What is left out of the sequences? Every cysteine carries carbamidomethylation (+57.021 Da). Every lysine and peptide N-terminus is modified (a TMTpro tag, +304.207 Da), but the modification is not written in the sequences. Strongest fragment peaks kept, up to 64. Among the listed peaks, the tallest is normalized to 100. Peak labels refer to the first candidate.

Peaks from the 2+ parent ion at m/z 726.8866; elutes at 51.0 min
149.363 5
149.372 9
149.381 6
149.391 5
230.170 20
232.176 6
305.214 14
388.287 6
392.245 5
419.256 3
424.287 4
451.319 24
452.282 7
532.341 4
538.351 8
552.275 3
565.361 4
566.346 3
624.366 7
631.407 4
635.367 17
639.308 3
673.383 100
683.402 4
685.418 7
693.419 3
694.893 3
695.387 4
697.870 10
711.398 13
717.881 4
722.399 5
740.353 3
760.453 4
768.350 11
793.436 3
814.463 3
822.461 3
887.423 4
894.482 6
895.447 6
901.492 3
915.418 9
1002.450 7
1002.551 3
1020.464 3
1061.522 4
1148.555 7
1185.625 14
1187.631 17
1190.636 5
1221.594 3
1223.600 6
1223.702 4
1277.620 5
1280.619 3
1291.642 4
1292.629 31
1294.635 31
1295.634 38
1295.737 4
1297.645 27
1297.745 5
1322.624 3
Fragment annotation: tag ion (305.214), b1 (392.245), y1 (451.319), y2 (538.351), b2 (552.275), b3 (639.308), y3 (685.418), precursor-H2O++ (717.881), a4 (740.353), b4 (768.350), y4 (814.463), a5 (887.423), y5 (901.492), b5 (915.418), b6 (1002.450), y6 (1061.522)
Peptide call: SCSEFSK
Confidence in the match: 99%
Calculated monoisotopic mass: 1451.7576 Da
Precursor mass error: +0.7 ppm
Backbone bonds with an ion: 6 of 6
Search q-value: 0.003
Protein's organism: Homo sapiens

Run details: Sample: Homo sapiens. Sample details: strain: GSC456; material: glioblastoma stem cells; health: glioblastoma; fraction: 04. Proteolytic enzyme: trypsin. These are HCD spectra acquired on Orbitrap Fusion Lumos.